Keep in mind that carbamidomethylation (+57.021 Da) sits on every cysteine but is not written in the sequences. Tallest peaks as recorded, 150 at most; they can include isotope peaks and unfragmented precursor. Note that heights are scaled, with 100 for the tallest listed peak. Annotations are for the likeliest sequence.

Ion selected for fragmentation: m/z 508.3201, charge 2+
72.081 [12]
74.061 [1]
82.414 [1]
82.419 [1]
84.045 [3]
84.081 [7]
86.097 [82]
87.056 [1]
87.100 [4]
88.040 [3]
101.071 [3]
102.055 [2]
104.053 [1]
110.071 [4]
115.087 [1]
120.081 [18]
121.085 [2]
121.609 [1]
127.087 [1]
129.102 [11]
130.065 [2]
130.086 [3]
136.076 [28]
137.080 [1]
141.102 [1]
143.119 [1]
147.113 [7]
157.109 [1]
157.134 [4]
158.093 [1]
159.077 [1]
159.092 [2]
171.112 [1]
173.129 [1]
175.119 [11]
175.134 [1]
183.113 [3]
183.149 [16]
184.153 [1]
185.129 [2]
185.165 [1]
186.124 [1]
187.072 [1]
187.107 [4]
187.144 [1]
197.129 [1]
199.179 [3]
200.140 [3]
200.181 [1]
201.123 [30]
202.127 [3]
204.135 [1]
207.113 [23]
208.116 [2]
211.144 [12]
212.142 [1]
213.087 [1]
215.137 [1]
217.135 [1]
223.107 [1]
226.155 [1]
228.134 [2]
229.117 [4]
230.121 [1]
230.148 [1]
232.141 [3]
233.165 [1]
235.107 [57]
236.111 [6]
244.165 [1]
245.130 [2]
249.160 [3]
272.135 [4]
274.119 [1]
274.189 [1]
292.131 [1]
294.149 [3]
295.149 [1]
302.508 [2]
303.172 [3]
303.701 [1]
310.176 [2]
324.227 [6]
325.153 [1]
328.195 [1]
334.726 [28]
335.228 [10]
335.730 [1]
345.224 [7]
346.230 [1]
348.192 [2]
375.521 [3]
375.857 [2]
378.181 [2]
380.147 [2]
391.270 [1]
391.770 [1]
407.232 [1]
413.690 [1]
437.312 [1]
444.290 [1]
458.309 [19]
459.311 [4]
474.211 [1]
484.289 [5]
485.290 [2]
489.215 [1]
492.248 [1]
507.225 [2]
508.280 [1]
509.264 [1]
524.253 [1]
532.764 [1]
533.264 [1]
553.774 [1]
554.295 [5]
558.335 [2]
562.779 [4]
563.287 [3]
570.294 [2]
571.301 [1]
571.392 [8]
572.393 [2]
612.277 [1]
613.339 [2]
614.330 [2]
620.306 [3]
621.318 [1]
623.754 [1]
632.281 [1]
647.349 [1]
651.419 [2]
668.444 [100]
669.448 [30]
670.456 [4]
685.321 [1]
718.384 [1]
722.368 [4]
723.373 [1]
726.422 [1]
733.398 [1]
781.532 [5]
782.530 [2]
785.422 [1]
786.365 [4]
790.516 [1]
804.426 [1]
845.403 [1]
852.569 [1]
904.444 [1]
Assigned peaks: {"175.119": "y1", "232.141": "y2", "345.224": "y3", "458.309": "y4", "571.392": "y5", "668.444": "y6", "334.726": "y6++", "781.532": "y7", "391.270": "y7++", "852.569": "y8", "235.107": "b2", "348.192": "b3", "558.335": "b5", "157.109": "y1-H2O", "158.093": "y1-NH3", "328.195": "y3-NH3", "651.419": "y6-NH3", "207.113": "a2", "143.119": "int IG-CO", "157.134": "int AI-CO", "171.112": "int IG", "183.149": "int IP-CO", "185.129": "int AI", "211.144": "int IP", "324.227": "int IPI", "437.312": "int IPII", "86.097": "imm(L/I)", "136.076": "imm(Y)", "87.100": "imm(L/I) isotope", "137.080": "imm(Y) isotope", "184.153": "int IP-CO isotope", "208.116": "a2 isotope", "236.111": "b2 isotope", "335.228": "y6++ isotope", "335.730": "y6++ 2nd isotope", "346.230": "y3 isotope", "391.770": "y7++ isotope", "459.311": "y4 isotope", "572.393": "y5 isotope", "669.448": "y6 isotope", "670.456": "y6 2nd isotope", "782.530": "y7 isotope"}
Proposed sequence: YAIPIIIGR
Certainty: confident, 99%
Elemental formula: C49H82N12O11; Bonds covered: 8 of 8; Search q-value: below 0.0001; Precursor neutral mass: 1014.626 Da; Order not fixed by the main ion series: none

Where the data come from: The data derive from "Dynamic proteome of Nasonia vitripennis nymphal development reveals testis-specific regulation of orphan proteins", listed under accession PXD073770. Organism: Nasonia vitripennis. Proteins were cut into peptides with trypsin. Measurements were performed with Q Exactive HF as the instrument.